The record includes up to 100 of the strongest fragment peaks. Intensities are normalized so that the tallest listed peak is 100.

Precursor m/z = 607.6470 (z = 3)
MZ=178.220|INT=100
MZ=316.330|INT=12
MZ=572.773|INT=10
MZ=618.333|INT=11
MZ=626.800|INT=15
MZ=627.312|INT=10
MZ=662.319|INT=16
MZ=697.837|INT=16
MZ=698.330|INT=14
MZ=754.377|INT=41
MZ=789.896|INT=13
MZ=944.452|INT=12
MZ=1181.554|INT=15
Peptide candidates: {"K[GG]ALAAAGYDVEKNNSR": "90%"}
Molecular formula: C76H125N25O27
Explained intensity: 49%
Bonds covered: 7 of 15
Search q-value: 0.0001
Precursor neutral mass: 1819.919 Da
Stretches of unproven order: G7-E11, K12-R16
What each peak is: 618.333 -> y5 | 1181.554 -> y10 | 626.800 -> y11++ | 662.319 -> y12++ | 697.837 -> y13++ | 754.377 -> y14++ | 789.896 -> y15++ | 944.452 -> y8-NH3

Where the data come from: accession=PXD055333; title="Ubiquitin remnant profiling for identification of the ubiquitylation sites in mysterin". The sample was obtained from Homo sapiens. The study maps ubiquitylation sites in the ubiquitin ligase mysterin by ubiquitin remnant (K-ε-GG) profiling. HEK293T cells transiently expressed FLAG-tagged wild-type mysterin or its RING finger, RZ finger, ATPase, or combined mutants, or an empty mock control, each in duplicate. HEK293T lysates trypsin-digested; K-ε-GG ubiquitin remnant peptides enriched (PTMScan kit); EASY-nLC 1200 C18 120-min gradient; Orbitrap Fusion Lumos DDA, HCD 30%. Conditions of this sample: strain: HEK293T; material: cells; genotype: mysterin RING finger and RZ finger mutant (H4014N/H4509A) overexpression; extract: K-ε-GG ubiquitin remnant peptide enrichment. Proteolysis was carried out with trypsin. The measurements used Orbitrap Fusion Lumos as the mass spectrometer and HCD for fragmentation.